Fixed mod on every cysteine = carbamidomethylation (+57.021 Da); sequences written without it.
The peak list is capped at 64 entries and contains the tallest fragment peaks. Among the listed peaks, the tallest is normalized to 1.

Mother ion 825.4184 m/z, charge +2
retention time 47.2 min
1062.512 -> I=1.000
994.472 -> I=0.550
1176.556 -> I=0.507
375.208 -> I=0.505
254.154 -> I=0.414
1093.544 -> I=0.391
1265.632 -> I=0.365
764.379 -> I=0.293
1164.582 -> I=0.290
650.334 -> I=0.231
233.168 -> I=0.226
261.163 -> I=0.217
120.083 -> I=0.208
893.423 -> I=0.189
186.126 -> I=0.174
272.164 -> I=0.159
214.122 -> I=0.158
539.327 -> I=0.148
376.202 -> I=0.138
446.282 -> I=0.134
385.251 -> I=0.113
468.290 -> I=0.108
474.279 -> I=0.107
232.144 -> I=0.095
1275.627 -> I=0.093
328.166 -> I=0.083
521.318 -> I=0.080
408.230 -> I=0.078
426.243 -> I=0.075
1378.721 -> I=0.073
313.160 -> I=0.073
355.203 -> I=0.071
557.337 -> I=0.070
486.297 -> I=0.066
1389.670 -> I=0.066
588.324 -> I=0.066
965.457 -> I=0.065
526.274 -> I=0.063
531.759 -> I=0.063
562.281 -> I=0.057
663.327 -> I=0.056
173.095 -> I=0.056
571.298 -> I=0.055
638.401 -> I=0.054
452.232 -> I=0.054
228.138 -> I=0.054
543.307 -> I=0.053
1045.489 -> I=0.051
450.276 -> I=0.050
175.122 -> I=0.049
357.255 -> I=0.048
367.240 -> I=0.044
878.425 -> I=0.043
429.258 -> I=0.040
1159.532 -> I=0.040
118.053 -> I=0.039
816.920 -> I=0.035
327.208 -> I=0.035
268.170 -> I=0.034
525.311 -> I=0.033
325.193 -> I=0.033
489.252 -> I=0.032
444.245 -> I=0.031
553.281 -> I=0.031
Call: FLNVNPSNTTWSNR
Certainty: 0.99
Modified residues: none
Calculated monoisotopic mass: 1648.7958 Da
Precursor mass error: +16.0 ppm
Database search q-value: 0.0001
Organism: Brochothrix thermosphacta
Observed mass: 1648.822 Da
Annotated peaks: 175.122 [y1] | 376.202 [y3] | 562.281 [y4] | 663.327 [y5] | 764.379 [y6] | 878.425 [y7] | 965.457 [y8] | 1062.512 [y9] | 531.759 [y9^2] | 1176.556 [y10] | 1275.627 [y11] | 1389.670 [y12] | 261.163 [b2] | 375.208 [b3] | 474.279 [b4] | 588.324 [b5] | 1045.489 [y9-NH3] | 1159.532 [y10-NH3] | 571.298 [b5-NH3] | 233.168 [a2] | 446.282 [a4] | 186.126 [int NV-CO] | 214.122 [int NV] | 228.138 [int LN] | 327.208 [int LNV] | 328.166 [int NVN] | 120.083 [imm(F)]
Likely also present: ATVLTAVTENPTGYGR, charge 2, m/z 825.44; its peaks: 173.095 [b2] | 232.144 [y2] | 272.164 [b3] | 385.251 [b4] | 452.232 [y4] | 486.297 [b5] | 553.281 [y5] | 557.337 [b6] | 650.334 [y6] | 893.423 [y8] | 994.472 [y9] | 1093.544 [y10] | 1164.582 [y11] | 1265.632 [y12] | 1378.721 [y13]

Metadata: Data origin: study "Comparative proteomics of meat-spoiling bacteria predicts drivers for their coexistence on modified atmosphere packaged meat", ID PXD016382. Conditions of this sample: material: bacterial cells; medium: meat simulation medium; time: exponential growth phase. Peptides were generated by digestion with trypsin. Spectra were acquired by HCD fragmentation; the instrument was Q Exactive HF-X.